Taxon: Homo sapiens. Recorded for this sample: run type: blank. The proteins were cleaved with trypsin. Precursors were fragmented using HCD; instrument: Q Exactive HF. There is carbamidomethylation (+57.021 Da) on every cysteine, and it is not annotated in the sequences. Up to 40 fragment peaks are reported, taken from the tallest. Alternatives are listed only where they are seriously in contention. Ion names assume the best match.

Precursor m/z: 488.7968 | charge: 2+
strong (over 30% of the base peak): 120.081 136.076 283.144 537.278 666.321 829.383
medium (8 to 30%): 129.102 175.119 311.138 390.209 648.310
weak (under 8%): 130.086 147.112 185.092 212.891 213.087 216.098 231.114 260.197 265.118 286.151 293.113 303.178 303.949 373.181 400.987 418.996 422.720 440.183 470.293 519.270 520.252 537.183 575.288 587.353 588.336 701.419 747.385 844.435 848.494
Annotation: y1+ +K 147.112, y6+ 588.336, y7+ +I 701.419, y8+ +F 848.494, y1-H2O+ 129.102, y1-NH3+ 130.086, Imm-F 120.081
Shortlist:
- KFIDIAAAK (99%)
Precursor error: +3.8 ppm | Backbone bonds with an ion: 4 of 8 | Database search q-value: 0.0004 | Protein: DnaJ homolog subfamily C member 3 (DNAJC3, Q13217) | Protein positions: 438-446 | Taxon: Homo sapiens | Residues the ladder does not order: D4-A8
Likely co-fragmented peptide: FYEFSQR (2+), giving y1+ 175.119, y2+ 303.178, b2+ 311.138, y3+ 390.209, b3+ 440.183, y4+ 537.278, y5+ 666.321, y6+ 829.383